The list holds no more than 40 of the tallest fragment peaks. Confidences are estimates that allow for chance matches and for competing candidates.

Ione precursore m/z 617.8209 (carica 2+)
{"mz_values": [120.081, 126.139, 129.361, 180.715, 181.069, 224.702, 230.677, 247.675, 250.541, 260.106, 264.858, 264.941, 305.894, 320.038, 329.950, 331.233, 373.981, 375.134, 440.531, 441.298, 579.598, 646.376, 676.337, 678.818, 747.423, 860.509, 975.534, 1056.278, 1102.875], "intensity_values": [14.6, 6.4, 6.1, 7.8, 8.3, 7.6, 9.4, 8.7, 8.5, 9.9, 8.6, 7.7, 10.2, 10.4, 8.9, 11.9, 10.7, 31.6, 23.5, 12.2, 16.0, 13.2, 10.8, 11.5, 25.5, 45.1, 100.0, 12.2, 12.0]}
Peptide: MQDLTSEVIAK
Conf.: 0.99
Mods: none
Chemical formula: C52H91N13O19S
Monoisotopic mass: 1233.6275 Da
Precursor error: -0.2 ppm
Backbone bonds with an ion: 5 of 10
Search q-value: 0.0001
Order not shown by the fragments: M1-Q2, S6-V8, I9-K11
Fragment matches:
975.534: y9+
860.509: y8+
375.134: b3+
747.423: y7+
646.376: y6+
331.233: y3+
260.106: b2+

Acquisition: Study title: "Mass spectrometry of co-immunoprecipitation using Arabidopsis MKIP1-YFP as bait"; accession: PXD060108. Organism of origin: Arabidopsis thaliana. The sample: strain: Col-0; extract: anti-YFP co-immunoprecipitate. The digest was prepared with trypsin. MS instrument: Q Exactive. Where isotope peaks gave a fragment's charge, it was converted to its singly charged m/z.